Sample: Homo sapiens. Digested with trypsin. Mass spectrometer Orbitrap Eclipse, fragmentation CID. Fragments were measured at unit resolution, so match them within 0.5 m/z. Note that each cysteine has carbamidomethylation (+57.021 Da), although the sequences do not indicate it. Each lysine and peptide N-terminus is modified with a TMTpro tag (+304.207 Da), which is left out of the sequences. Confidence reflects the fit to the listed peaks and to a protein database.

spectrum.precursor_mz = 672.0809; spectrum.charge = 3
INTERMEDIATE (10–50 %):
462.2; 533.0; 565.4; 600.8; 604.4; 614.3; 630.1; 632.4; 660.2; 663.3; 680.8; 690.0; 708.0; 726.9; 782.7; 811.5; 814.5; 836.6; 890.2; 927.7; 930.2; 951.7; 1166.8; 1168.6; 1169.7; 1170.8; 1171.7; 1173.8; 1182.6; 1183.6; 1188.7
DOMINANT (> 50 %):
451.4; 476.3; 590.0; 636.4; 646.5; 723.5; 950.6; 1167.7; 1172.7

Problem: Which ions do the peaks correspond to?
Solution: 451.4 -> y1 +K, 636.4 -> y3 +GQ, 723.5 -> y4 +S, 836.6 -> y5 +L, 950.6 -> y6 +N, 600.8 -> y8^2 +HI, 604.4 -> b3 +VVT, 814.5 -> b5 +PL, 533.0 -> b7^2 +HI, 590.0 -> b8^2 +N, 646.5 -> b9^2 +L, 690.0 -> b10^2 +S, 782.7 -> b12^2 +GQ

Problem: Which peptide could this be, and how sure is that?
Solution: VVTPLHINLSGQK, confident, 99%